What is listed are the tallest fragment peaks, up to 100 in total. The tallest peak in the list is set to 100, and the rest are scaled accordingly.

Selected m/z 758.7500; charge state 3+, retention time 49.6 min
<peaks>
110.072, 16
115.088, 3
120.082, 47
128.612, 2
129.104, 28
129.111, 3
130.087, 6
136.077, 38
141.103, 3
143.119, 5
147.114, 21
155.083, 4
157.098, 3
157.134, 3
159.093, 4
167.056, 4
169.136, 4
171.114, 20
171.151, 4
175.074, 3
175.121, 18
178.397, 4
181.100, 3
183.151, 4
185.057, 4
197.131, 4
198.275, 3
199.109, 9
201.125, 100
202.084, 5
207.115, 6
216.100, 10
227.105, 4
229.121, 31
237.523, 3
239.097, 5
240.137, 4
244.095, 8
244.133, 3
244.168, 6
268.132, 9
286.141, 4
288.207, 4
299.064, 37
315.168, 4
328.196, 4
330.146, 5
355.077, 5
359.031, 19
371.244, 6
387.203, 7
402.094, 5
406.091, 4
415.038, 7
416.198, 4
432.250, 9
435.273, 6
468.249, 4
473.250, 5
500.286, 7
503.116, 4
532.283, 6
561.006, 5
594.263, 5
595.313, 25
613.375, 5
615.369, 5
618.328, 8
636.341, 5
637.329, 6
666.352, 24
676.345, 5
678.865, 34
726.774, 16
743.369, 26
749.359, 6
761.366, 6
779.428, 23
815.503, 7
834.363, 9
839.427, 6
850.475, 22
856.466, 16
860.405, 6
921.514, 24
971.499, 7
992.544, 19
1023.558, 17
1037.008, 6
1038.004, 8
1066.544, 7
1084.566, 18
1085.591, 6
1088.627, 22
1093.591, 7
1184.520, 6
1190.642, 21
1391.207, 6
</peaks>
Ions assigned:
129.104	y1-H2O
130.087	y1-NH3
136.077	immonium Y
147.114	y1
201.125	a2
229.121	b2
244.133	y2-H2O
286.141	internal GLD
315.168	internal TAAA
432.250	y4
595.313	y5
666.352	y6
779.428	y7
850.475	y8
921.514	y9
992.544	y10
1023.558	y19++
1093.591	y11
1190.642	y12
What it could be:
1. LN[Deamidated]VMRIINEPTAAAIAYGLDK 0.99
Mods: deamidation on N2
Molecular formula: C101H168N26O31S
Source protein: Endoplasmic reticulum chaperone BiP (HSPA5, P11021)
Location: 193-213
Species: Homo sapiens
Precursor neutral mass: 2273.228 Da
Residues whose order the peaks leave open: L1-N2, V3-E9, G18-D20

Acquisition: The sample analysed here came from Homo sapiens. MS/MS fragmentation: HCD.